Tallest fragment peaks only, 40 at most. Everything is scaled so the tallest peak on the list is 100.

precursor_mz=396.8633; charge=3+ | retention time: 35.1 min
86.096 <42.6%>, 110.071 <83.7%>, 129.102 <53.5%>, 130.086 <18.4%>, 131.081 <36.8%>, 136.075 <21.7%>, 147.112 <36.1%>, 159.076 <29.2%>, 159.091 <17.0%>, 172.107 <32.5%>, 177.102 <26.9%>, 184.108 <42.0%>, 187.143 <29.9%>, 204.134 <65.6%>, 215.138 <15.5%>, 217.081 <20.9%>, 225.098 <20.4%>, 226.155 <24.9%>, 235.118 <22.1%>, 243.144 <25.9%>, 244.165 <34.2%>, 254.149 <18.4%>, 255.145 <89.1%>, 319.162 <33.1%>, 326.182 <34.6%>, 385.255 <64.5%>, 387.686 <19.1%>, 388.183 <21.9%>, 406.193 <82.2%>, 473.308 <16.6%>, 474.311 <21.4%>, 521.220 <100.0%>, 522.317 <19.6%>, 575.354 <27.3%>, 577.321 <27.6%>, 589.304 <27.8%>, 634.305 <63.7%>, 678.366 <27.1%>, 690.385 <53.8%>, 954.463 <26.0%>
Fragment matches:
385.255 y(3)
522.317 y(4)
326.182 y(5)²⁺
954.463 y(8)
235.118 b(2)
86.096 imm L/I
110.071 imm H
Peptide: HPSESEHPIR
Certainty: 0.90
Calculated monoisotopic mass: 1187.5683 Da; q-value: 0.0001; Precursor neutral mass: 1187.568 Da; Stretches of unproven order: H1-P2, S3-S5, P8-R10

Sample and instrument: Experimental condition: organism: Saccharomyces cerevisiae. Peptides were generated by digestion with trypsin. MS/MS fragmentation: HCD.